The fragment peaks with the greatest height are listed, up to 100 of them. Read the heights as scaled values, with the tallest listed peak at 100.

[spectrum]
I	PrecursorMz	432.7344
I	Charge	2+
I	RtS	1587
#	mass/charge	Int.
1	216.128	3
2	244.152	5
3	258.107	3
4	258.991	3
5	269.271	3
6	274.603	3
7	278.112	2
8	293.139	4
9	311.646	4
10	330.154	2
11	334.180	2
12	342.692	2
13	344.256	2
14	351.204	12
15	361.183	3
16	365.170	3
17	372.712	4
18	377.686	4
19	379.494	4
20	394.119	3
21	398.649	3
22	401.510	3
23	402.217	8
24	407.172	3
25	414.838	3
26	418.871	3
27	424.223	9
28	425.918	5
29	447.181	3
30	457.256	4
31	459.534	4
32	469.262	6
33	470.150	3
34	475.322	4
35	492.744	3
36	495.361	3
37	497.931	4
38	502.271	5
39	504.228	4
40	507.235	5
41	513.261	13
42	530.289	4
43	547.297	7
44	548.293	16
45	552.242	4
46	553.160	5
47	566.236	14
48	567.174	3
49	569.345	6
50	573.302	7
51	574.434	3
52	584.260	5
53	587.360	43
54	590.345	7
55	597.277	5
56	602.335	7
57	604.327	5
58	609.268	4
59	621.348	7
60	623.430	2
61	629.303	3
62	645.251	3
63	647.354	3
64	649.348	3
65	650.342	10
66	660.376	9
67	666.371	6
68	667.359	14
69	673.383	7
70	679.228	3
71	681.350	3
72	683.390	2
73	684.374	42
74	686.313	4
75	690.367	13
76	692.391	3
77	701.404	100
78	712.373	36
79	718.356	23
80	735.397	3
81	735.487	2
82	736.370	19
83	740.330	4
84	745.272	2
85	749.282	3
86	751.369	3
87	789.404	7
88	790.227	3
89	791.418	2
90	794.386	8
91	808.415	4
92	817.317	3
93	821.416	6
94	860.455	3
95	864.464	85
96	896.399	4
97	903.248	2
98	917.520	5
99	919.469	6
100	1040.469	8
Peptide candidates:
1. YNLRGNK | 0.95
Molecular formula: C37H61N13O11; Calculated monoisotopic mass: 863.4613 Da; Share of listed intensity explained: 44%; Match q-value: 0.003; Observed mass: 863.454 Da; Peptide ends: one end was not made by the enzyme
Assignments: [(278.112, "b2+"), (342.692, "y6-NH3++"), (351.204, "y6++"), (424.223, "prec-NH3++"), (457.256, "y4-NH3+"), (547.297, "b4+"), (587.360, "y5+"), (604.327, "b5+"), (684.374, "y6-NH3+"), (690.367, "a6+"), (701.404, "y6+"), (718.356, "b6+"), (864.464, "prec+")]

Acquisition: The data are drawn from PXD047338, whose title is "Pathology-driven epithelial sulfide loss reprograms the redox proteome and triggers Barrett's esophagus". The analysed material came from Homo sapiens. Protease for the digest: trypsin. Mass spectrometer: timsTOF Pro 2.